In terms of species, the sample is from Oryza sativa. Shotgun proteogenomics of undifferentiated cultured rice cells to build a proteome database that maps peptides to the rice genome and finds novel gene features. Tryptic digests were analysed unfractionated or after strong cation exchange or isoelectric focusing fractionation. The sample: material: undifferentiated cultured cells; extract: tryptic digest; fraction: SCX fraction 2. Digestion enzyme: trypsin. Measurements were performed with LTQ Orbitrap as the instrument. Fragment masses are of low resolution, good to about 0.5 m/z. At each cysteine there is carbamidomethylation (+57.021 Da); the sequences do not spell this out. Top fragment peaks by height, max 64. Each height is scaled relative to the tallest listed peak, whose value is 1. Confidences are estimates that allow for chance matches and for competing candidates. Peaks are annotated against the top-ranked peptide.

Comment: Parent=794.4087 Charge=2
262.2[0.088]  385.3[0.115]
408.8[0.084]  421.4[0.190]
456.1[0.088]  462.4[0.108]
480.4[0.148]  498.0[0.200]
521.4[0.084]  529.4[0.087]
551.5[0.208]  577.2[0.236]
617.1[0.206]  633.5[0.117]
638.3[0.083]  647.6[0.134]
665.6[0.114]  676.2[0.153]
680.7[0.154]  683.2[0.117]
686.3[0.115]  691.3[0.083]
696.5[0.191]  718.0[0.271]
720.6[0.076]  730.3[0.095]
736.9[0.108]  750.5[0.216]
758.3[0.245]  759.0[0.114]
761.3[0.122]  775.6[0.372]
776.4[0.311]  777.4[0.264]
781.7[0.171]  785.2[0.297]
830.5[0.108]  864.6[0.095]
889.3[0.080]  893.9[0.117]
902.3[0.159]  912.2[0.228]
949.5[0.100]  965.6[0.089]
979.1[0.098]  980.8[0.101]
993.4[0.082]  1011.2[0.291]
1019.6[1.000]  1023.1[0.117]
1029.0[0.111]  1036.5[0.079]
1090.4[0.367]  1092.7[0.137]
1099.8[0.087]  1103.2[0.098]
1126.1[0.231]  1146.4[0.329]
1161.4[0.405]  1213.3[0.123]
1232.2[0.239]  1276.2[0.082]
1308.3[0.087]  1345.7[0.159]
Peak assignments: 1019.6 y_9 | 1161.4 y_11 | 775.6 y_7 | 1090.4 y_10 | 1011.2 b_10 | 758.3 y_7-17 | 577.2 y_5 | 912.2 b_9 | 498.0 b_5 | 1345.7 y_13 | 676.2 y_6 | 1213.3 b_12 | 993.4 b_10-18 | 720.6 y_14-18^2
Top hit: EIIAAADEVVDSIDK - 99%
Mass error: -0.7 ppm
Bonds covered: 8 of 14